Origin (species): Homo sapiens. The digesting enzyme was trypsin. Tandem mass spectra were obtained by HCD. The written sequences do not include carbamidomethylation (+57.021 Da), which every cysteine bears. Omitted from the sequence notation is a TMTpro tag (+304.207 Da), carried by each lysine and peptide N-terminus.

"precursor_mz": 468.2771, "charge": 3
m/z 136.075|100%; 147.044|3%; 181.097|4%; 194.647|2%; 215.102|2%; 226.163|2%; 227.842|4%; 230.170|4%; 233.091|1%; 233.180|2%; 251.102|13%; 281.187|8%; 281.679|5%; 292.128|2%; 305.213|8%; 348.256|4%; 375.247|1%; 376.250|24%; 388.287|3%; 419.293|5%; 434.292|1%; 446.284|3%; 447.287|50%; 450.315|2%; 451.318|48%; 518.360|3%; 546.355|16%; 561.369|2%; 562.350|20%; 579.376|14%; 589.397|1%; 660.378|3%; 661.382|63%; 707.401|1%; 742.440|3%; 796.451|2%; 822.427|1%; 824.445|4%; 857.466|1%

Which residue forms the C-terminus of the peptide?
K = lysine.

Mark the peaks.
imm(Y) 136.075; internal VD 215.102; y1^2+ 226.163; y2-NH3^2+ 281.679; internal YQ 292.128; whole tag 305.213; a1 348.256; b1 376.250; a2 419.293; y1-NH3 434.292; b2 447.287; y1 451.318; a3 518.360; b3 546.355; y2-H2O 561.369; y2-NH3 562.350; y2 579.376; b4 661.382; y3 742.440; a5 796.451; b5 824.445; y4 857.466

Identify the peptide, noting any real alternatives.
1. AAVDYQK: secure, 99%